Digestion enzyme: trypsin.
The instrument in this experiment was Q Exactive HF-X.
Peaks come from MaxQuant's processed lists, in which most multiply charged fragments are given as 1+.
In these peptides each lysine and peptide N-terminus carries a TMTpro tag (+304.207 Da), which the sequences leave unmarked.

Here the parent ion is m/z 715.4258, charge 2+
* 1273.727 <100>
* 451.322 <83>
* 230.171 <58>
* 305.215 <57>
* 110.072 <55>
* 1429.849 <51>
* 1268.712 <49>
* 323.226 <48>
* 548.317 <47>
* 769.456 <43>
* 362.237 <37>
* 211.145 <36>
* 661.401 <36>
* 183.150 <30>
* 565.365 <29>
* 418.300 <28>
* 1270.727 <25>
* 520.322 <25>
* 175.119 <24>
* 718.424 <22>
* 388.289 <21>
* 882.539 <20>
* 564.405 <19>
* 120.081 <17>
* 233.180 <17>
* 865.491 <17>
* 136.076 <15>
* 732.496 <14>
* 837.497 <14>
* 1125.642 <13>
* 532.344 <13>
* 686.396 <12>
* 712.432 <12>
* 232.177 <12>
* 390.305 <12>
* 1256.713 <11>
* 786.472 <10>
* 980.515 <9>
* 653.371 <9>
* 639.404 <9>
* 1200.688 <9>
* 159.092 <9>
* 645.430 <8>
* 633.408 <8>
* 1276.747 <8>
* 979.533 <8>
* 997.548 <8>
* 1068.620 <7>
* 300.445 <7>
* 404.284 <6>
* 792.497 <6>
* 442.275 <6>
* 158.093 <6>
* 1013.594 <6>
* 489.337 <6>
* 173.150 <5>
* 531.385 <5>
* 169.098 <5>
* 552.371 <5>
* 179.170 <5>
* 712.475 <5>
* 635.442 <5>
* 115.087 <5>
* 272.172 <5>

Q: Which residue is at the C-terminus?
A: K = lysine.

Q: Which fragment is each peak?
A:
mz,ion
451.322,y1 +K
565.365,y2 +N
712.432,y3 +F
769.456,y4 +G
882.539,y5 +L
1068.620,y6 +W
362.237,b1 +G
548.317,b2 +W
661.401,b3 +L
718.424,b4 +G
865.491,b5 +F
979.533,b6 +N
520.322,a2
633.408,a3
837.497,a5
1429.849,p
120.081,immonium F
159.092,immonium W
305.215,cleaved tag

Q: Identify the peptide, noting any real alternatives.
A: GWLGFNK (confidence 0.99)

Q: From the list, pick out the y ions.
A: y1, y2, y3, y4, y5 and y6.

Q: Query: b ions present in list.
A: b1, b2, b3, b4, b5 and b6.